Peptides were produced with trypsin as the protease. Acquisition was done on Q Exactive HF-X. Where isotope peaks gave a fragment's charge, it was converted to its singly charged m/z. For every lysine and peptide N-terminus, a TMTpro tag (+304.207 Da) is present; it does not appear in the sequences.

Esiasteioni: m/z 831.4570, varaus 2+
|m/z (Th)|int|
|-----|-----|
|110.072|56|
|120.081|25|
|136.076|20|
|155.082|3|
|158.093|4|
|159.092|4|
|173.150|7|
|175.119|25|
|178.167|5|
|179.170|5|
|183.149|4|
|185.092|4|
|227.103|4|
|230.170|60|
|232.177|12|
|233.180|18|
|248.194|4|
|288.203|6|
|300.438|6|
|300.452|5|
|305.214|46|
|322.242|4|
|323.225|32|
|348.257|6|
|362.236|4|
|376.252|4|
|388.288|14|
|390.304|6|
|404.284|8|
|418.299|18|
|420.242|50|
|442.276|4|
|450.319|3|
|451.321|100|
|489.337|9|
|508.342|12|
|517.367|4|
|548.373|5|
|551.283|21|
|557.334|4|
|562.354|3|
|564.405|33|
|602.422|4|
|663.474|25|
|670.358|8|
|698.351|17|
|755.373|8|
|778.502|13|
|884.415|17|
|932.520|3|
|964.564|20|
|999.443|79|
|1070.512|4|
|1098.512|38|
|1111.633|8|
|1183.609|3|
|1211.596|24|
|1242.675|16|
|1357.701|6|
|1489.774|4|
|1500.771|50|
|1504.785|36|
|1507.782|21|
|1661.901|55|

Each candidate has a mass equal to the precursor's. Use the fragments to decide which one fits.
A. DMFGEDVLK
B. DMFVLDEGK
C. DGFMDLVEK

Best fit: A
b and y ions matched to peaks: 15 for A, 9 for B and 5 for C.

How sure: 99%
Fragment matches:
- 120.081: imm F
- 305.214: intact tag
- 420.242: b1+
- 451.321: y1+
- 551.283: b2+
- 564.405: y2+
- 663.474: y3+
- 670.358: a3+
- 698.351: b3+
- 755.373: b4+
- 778.502: y4+
- 884.415: b5+
- 964.564: y6+
- 999.443: b6+
- 1070.512: a7+
- 1098.512: b7+
- 1111.633: y7+
- 1211.596: b8+
- 1242.675: y8+
- 1661.901: precursor+